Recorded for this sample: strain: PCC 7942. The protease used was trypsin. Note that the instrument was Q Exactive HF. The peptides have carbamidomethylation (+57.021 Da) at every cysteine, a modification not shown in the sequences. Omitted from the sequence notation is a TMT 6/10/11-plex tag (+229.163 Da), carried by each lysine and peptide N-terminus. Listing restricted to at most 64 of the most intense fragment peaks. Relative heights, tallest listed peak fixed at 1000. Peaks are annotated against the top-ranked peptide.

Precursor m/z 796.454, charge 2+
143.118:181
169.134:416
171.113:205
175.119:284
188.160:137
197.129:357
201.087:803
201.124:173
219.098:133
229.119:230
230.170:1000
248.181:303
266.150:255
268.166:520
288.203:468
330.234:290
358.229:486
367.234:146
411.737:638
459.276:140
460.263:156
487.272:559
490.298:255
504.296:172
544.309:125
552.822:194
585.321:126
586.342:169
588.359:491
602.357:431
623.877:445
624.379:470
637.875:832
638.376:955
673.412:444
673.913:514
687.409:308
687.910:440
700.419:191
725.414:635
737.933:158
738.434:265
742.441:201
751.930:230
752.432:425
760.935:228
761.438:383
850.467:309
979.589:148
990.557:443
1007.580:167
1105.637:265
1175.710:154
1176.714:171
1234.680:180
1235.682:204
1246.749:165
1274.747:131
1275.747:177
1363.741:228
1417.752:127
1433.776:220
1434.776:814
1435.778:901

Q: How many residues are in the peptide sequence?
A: It contains 13 residues.

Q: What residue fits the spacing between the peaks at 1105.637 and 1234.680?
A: Gap of 129.043 observed, consistent with residue mass 129.043 for glutamate (E).

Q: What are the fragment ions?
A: 201.087 [y2-H2O], 219.098 [y2], 230.170 [cleaved tag], 266.150 [internal-PPA], 268.166 [internal-APV], 330.234 [a1], 358.229 [b1], 367.234 [internal-PVAV], 459.276 [a2], 460.263 [b6-NH3 2+], 487.272 [b2], 504.296 [b7 2+], 544.309 [b8-NH3 2+], 552.822 [b8 2+], 585.321 [y6], 586.342 [b3], 602.357 [b9 2+], 637.875 [b10 2+], 638.376 [b10 2+ isotope], 687.409 [b11 2+], 687.910 [b11 2+ isotope], 725.414 [b4-NH3], 742.441 [b4], 751.930 [b12 2+], 850.467 [y9], 979.589 [a7], 990.557 [b7-NH3], 1007.580 [b7], 1105.637 [y11], 1234.680 [y12], 1235.682 [y12 isotope], 1246.749 [a10], 1274.747 [b10], 1275.747 [b10 isotope]

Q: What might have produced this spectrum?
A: QEVRPPAPVAVEA
Assignment confidence: secure, 99%

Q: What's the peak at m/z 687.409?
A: m/z 687.409: b11 2+, the first 11 residues (QEVRPPAPVAV), charge 2+.

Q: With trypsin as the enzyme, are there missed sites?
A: Missed sites: 0.

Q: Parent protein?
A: Small ribosomal subunit protein bS6 (rpsF, Q31SC5), residues 95 to 107; the same sequence is also encoded elsewhere (other genes: 1).